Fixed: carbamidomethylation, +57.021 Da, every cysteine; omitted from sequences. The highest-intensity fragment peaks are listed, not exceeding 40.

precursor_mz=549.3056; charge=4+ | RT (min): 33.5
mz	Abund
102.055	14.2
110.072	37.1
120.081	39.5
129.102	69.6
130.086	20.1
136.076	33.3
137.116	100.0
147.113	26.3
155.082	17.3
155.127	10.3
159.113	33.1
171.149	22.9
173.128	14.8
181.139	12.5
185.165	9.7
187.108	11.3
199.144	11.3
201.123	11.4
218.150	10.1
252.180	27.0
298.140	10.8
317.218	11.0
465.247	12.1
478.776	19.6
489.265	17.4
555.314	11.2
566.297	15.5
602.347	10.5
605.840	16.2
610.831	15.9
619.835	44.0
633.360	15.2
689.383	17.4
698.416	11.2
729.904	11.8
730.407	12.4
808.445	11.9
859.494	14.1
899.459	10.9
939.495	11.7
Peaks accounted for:
147.113 → y1 +K
218.150 → y2 +A
317.218 → y3 +V
159.113 → y3(2+)
489.265 → y5 +GD
602.347 → y6 +I
689.383 → y7 +S
859.494 → y9 +GL
478.776 → y10(2+) +P
619.835 → b10(2+)
939.495 → b17(2+)
129.102 → y1-18
130.086 → y1-17
201.123 → y2-17
610.831 → b10-18(2+)
102.055 → a1
155.082 → internal PG
110.072 → imm(H)
136.076 → imm(Y)
Candidates:
1. EYRPKIKGEHPGLSIGDVAK: probable, 90%
PTMs: none
Molecular formula: C98H160N28O29
Precursor mass error: +1.2 ppm
Bond coverage: 8 of 19
Measured neutral mass: 2193.193 Da

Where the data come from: Derived from Homo sapiens. Sample details: strain: MCF-7; material: cell lysate; method: SILAC, Q Exactive; silac pair: MCF-7 vs MCF-7 control. Fragmentation method: HCD.